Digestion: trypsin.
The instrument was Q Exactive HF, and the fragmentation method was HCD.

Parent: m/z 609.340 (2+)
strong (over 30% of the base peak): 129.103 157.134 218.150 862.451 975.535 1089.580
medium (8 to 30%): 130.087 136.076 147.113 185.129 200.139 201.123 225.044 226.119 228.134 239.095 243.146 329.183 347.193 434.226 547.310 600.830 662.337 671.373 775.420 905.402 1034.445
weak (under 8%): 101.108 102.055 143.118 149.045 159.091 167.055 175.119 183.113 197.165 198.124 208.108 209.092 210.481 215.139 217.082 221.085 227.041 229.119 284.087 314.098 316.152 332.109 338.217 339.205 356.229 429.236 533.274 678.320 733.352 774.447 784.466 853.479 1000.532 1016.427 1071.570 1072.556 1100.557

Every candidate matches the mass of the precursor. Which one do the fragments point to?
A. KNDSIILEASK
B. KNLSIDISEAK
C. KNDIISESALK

Candidate B. Matches among the b and y ions: 9 for A, 15 for B and 7 for C.

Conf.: 99%
Annotated peaks: a_1 = 101.108 | E immonium = 102.055 | y_1-H2O = 129.103 | y_1-NH3 = 130.087 | y_1 = 147.113 | y_2-H2O = 200.139 | y_2-NH3 = 201.123 | internal-SE = 217.082 | y_2 = 218.150 | b_2-NH3 = 226.119 | internal-NL = 228.134 | internal-ID = 229.119 | b_2 = 243.146 | internal-SID = 316.152 | y_3-H2O = 329.183 | b_3-H2O = 338.217 | b_3-NH3 = 339.205 | y_3 = 347.193 | b_3 = 356.229 | internal-LSID = 429.236 | y_4 = 434.226 | y_5 = 547.310 | precursor-NH3^2+ = 600.830 | y_6 = 662.337 | b_6 = 671.373 | y_7 = 775.420 | b_8-H2O = 853.479 | y_8 = 862.451 | y_9 = 975.535 | b_9 = 1000.532 | b_10 = 1071.570 | y_10-NH3 = 1072.556 | y_10 = 1089.580